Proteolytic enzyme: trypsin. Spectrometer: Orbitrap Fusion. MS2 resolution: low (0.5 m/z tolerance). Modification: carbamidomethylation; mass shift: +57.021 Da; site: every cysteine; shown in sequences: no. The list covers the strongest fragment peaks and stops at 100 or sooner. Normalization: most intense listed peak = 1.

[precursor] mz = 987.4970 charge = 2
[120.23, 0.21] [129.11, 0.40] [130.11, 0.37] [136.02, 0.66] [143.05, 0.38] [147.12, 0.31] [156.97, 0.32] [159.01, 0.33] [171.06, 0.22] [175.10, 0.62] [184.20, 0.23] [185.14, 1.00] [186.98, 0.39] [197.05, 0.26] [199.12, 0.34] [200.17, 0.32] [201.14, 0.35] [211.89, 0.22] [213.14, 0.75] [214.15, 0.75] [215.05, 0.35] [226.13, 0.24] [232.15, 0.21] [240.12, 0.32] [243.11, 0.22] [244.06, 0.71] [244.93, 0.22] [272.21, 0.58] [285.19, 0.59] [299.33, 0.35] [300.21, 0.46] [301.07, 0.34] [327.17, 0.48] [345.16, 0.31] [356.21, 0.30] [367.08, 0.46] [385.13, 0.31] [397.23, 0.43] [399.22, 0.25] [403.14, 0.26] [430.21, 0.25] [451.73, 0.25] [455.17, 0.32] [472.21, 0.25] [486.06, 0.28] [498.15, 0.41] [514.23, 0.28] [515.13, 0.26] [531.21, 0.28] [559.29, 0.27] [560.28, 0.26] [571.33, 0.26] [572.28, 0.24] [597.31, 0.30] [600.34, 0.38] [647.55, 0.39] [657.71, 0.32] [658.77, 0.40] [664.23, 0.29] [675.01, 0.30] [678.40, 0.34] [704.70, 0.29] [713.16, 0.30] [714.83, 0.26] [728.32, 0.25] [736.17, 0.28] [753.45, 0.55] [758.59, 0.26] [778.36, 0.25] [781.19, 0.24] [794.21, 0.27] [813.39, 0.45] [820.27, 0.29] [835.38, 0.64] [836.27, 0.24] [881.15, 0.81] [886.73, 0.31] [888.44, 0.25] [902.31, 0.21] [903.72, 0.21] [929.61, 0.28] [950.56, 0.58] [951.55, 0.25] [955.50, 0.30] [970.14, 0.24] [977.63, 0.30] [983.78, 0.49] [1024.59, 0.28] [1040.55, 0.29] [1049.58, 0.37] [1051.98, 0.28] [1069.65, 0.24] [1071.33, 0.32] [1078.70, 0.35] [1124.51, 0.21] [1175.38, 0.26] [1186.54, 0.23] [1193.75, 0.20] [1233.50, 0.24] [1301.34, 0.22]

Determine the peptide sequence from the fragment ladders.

The 2+ precursor ion, m/z 987.4970, has neutral mass 1972.979 Da.

Reading the y ions from the C-terminus, with water plus a proton (19.018) as the start:
y1 175.10: +156.08 = R
y2 272.21: +97.11 = P
y3 385.13: +112.92 = L/I
y4 571.33: +186.20 = W
y6 835.38: +264.05 = a gap that fits T + Y (order open)
y7 950.56: +115.18 = D
y8 1049.58: +99.02 = V
y9 1186.54: +136.96 = H
Interval from the last y ion to the full peptide (MH+): 787.45 = a stretch of undetermined residues

b-ion series, N-terminus onward, starting at 1.007 (a proton):
b2 143.05: +142.04 = maybe A + A
b3 214.15: +71.10 = A
b4 327.17: +113.02 = L/I
b ion 1024.59: +697.42 = a stretch of undetermined residues

Across the two ladders, b 327.17 to the complement of y 1186.54: 461.28 = a stretch of undetermined residues

Putting the steps together: <142.04>AL<461.28>HVD<264.05>WLPR. This is not a full sequence. L is written for L/I.

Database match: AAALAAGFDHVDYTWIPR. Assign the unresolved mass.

142.04 = AA (calculated 142.074)
461.28 = AAGFD (calculated 461.191)
264.05 = YT (calculated 264.111)
The peptide's calculated mass is 1972.980 Da.

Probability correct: 99%
Marked peaks:
136.02	immonium Y
143.05	b2
159.01	immonium W
175.10	y1
214.15	b3
272.21	y2
327.17	b4
385.13	y3
571.33	y4
753.45	y12^2+
835.38	y6
836.27	y6 isotope
881.15	y15^2+
950.56	y7
951.55	y7 isotope
1024.59	b11
1049.58	y8
1186.54	y9